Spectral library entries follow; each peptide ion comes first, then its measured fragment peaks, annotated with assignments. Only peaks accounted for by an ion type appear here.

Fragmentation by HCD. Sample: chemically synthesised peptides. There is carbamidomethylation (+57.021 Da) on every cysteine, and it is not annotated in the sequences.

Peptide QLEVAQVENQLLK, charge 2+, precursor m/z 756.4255
129.102 <2> (y1-H2O)
130.087 <2> (y1-NH3)
147.113 <8> (y1)
171.113 <1> (VA internal)
200.103 <2> (AQ internal)
201.124 <1> (EV-CO internal)
214.155 <24> (a2)
224.139 <6> (b2-H2O)
225.123 <10> (b2-NH3)
229.118 <3> (EV internal)
242.150 <25> (b2)
243.134 <1> (LE internal)
260.197 <9> (y2)
299.171 <4> (VAQ internal)
342.202 <2> (LEV internal)
353.182 <8> (b3-H2O)
354.166 <24> (b3-NH3)
357.176 <1> (QVE internal)
371.193 <27> (b3)
373.281 <5> (y3)
428.214 <2> (EVAQ internal)
452.251 <9> (b4-H2O)
453.235 <24> (b4-NH3)
470.262 <10> (b4)
477.276 <2> (y8-H2O++)
486.280 <2> (y8++)
501.340 <3> (y4)
521.799 <2> (y9++)
523.287 <4> (b5-H2O)
524.272 <14> (b5-NH3)
541.299 <6> (b5)
571.334 <2> (y10++)
615.383 <10> (y5)
651.346 <3> (b6-H2O)
652.333 <4> (b6-NH3)
669.359 <3> (b6)
727.398 <1> (y6-NH3)
744.426 <28> (y6)
747.420 <100> (prec-H2O++)
750.413 <2> (b7-H2O)
751.400 <5> (b7-NH3)
768.425 <2> (b7)
826.466 <1> (y7-NH3)
843.494 <28> (y7)
879.459 <2> (b8-H2O)
880.449 <1> (b8-NH3)
897.473 <1> (b8)
953.543 <3> (y8-H2O)
954.529 <7> (y8-NH3)
971.553 <27> (y8)
1025.563 <3> (y9-NH3)
1042.591 <51> (y9)
1121.558 <2> (b10-H2O)
1122.549 <2> (b10-NH3)
1124.630 <1> (y10-NH3)
1141.659 <19> (y10)
1234.647 <2> (b11-H2O)
1235.638 <2> (b11-NH3)
1270.701 <23> (y11)
1347.734 <1> (b12-H2O)
1383.778 <1> (y12)
Match probability: 0.99

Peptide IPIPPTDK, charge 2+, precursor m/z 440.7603
147.113 <1> (y1)
183.149 <12> (a2)
211.144 <25> (b2)
279.150 <3> (y5++)
324.228 <10> (b3)
335.692 <4> (y6++)
384.218 <100> (y7++)
411.186 <1> (PPTD internal)
460.240 <2> (y4)
539.282 <1> (y5-H2O)
557.293 <50> (y5)
670.377 <15> (y6)
734.407 <1> (b7)
767.429 <15> (y7)
Match probability: 0.99

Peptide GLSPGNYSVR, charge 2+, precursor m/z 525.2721
136.075 <2> (imm Y)
143.118 <14> (a2)
157.097 <1> (SP-CO internal)
171.113 <16> (b2)
173.128 <3> (LS-CO internal)
175.119 <4> (y1)
185.091 <1> (SP internal)
201.123 <4> (LS internal)
230.149 <2> (a3)
240.133 <1> (b3-H2O)
258.145 <18> (b3)
274.187 <1> (y2)
337.187 <2> (b4-H2O)
361.219 <4> (y3)
396.703 <100> (y7++)
412.222 <1> (b5)
431.214 <17> (y8-H2O++)
440.219 <57> (y8++)
496.759 <1> (y9++)
507.258 <3> (y4-NH3)
509.238 <2> (b6-NH3)
516.264 <40> (prec-H2O++)
638.327 <6> (y5)
695.345 <12> (y6)
792.399 <47> (y7)
879.430 <16> (y8)
Match probability: 0.99

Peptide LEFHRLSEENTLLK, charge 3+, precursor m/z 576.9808
120.081 <2> (imm F)
129.103 <6> (y1-H2O)
130.087 <5> (y1-NH3)
147.113 <13> (y1)
215.139 <36> (a2)
242.187 <1> (y2-H2O)
243.134 <34> (b2)
260.197 <8> (y2)
342.185 <3> (b5++)
373.281 <1> (y3)
390.204 <2> (b3)
398.727 <3> (b6++)
442.243 <4> (b7++)
447.252 <1> (y11+++)
496.273 <35> (y12+++)
499.269 <1> (a4)
506.766 <3> (b8++)
527.265 <2> (b4)
539.287 <8> (y13+++)
570.979 <9> (prec-H2O+++)
571.308 <12> (prec-NH3+++)
588.372 <2> (y5)
601.842 <11> (y10++)
628.308 <5> (b10++)
661.857 <1> (y11-NH3++)
669.827 <11> (b11-H2O++)
670.372 <28> (y11++)
678.832 <18> (b11++)
683.365 <1> (b5)
717.416 <3> (y6)
726.370 <5> (b12-H2O++)
734.898 <2> (y12-H2O++)
735.379 <10> (b12++)
743.906 <100> (y12++)
791.917 <3> (b13++)
799.423 <3> (y13-H2O++)
808.427 <31> (y13++)
846.460 <2> (y7)
933.489 <2> (y8)
Match probability: 0.99

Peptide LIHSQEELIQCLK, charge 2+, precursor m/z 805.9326
110.071 <58> (imm H)
129.102 <44> (y1-H2O)
130.086 <10> (y1-NH3)
147.113 <39> (y1)
199.181 <25> (a2)
227.176 <29> (b2)
260.195 <19> (y2)
364.235 <49> (b3)
548.294 <31> (y4)
683.843 <24> (y11-H2O++)
692.850 <100> (y11++)
774.441 <55> (y6)
837.405 <38> (b7)
1143.577 <19> (y9-NH3)
1229.637 <22> (y10-H2O)
1247.632 <62> (y10)
Match probability: 0.99